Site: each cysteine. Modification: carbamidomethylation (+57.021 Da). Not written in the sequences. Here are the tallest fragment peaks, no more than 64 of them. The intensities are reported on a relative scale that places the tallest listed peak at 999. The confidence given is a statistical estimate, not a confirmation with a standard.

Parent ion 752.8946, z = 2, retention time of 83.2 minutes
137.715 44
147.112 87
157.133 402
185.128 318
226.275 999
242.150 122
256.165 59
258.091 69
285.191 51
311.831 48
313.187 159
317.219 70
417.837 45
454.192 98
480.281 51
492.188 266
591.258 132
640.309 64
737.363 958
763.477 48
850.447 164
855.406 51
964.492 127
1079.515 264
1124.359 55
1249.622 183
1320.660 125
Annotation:
* 147.112 = y1 +K
* 317.219 = y3 +AV
* 480.281 = y4 +Y
* 640.309 = y5 +C
* 737.363 = y6 +P
* 850.447 = y7 +L
* 964.492 = y8 +N
* 1079.515 = y9 +D
* 1249.622 = y11 +GL
* 1320.660 = y12 +A
* 185.128 = b2 +AL
* 256.165 = b3 +A
* 313.187 = b4 +G
* 157.133 = a2
* 285.191 = a4
* 242.150 = LAG internal
* 258.091 = PC internal
* 492.188 = PCYA internal
* 591.258 = PCYAV internal
Top candidate: ALAGLDNLPCYAVK (0.99)
PTMs: only the fixed ones
Monoisotopic mass: 1503.7756 Da
Error: -0.6 ppm
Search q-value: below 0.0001
Taxon: Chlamydomonas reinhardtii
Precursor neutral mass: 1503.775 Da
Stretches of unproven order: A1-L2, A12-V13

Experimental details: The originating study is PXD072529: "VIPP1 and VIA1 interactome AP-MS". Species listed for the study: Synechocystis sp. PCC 6803 and Chlamydomonas reinhardtii. Recorded for this sample: extract: co-immunoprecipitation eluate, in-gel trypsin digest. Cleaved with trypsin. These are HCD spectra.